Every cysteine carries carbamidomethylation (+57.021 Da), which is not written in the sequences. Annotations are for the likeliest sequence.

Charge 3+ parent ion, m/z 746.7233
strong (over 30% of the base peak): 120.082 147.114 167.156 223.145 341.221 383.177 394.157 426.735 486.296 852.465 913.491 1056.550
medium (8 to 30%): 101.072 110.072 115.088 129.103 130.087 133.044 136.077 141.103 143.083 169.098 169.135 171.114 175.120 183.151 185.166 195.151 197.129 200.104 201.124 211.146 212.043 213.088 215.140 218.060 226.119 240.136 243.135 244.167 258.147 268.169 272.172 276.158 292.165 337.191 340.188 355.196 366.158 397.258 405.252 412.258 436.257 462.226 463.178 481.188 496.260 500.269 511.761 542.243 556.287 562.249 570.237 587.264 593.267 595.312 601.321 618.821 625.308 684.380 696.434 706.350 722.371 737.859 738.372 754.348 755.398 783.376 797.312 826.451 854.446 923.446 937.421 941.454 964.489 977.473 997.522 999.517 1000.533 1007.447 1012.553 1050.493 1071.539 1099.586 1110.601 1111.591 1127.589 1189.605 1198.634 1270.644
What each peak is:
mz,ion
110.072,immonium H
115.088,a2
120.082,immonium F
129.103,y1-H2O
130.087,y1-NH3
133.044,immonium C(cam)
143.083,b2
147.114,y1
200.104,b3
226.119,PAG internal
240.136,VAS-H2O internal
258.147,VAS internal
268.169,PVA internal
397.258,y3
426.735,y8(2+)
500.269,y9(2+)
570.237,b6-NH3
587.264,b6
593.267,PAGQ[Deamidated]TH internal
684.380,y6
738.372,y7-NH3
755.398,y7
783.376,b8
826.451,y17(2+)
852.465,y8
923.446,b10-H2O
941.454,b10
999.517,y9
1056.550,y10
1127.589,y11
1198.634,y12
Shortlist:
- AAGCNIPVASVAAGFPAGQ[Deamidated]THLK: secure
Modified residues: deamidation on Q19
Molecular formula: C98H156N28O30S
Calculated monoisotopic mass: 2237.1263 Da
Bond coverage: 14 of 22
Source protein: Deoxyribose-phosphate aldolase (DERA, Q9Y315)
Protein positions: 115-137
Taxon: Homo sapiens
Precursor neutral mass: 2237.148 Da
Residues whose order the peaks leave open: C4-I6, P7-V8, A9-S10, G18-T20, H21-L22

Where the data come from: The sample was taken from Homo sapiens. The sample: method: Q Exactive, LC-MS/MS. Protein digestion was performed with trypsin. Fragmentation technique: HCD.